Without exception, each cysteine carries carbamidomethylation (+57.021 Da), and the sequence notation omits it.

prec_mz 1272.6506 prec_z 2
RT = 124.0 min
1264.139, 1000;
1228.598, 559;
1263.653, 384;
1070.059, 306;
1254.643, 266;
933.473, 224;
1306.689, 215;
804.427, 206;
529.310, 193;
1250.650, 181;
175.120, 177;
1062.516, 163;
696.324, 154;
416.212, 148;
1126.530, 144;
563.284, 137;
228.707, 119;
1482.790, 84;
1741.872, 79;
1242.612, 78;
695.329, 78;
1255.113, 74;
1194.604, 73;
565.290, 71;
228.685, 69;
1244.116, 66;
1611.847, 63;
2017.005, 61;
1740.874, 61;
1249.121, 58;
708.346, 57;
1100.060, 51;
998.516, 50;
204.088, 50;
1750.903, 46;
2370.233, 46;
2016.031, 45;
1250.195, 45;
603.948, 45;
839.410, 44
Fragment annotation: 175.120 (y1) | 529.310 (y5) | 998.516 (y9) | 1482.790 (y14) | 1611.847 (y15) | 1740.874 (y16) | 1070.059 (y19++) | 804.427 (b6) | 933.473 (b7) | 1062.516 (b8) | 1263.653 (parent-H2O++) | 1264.139 (parent-NH3++) | 1741.872 (y16 13C)
Peptide: LYERLEEETGQVVGFHQPGSIR (probable)
Mods: none
Intensity explained: 50%
From protein: Dimethylglycine dehydrogenase, mitochondrial (Dmgdh, Q9DBT9)
Measured neutral mass: 2543.287 Da
Residues the ladder does not order: L1-E3, R4-E6, T9-V13, G14-Q17, P18-I21

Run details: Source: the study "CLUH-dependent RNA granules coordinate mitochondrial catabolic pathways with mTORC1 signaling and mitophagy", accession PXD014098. Species of origin: Mus musculus. enzyme=trypsin. Note that the data were acquired on Q Exactive with HCD fragmentation.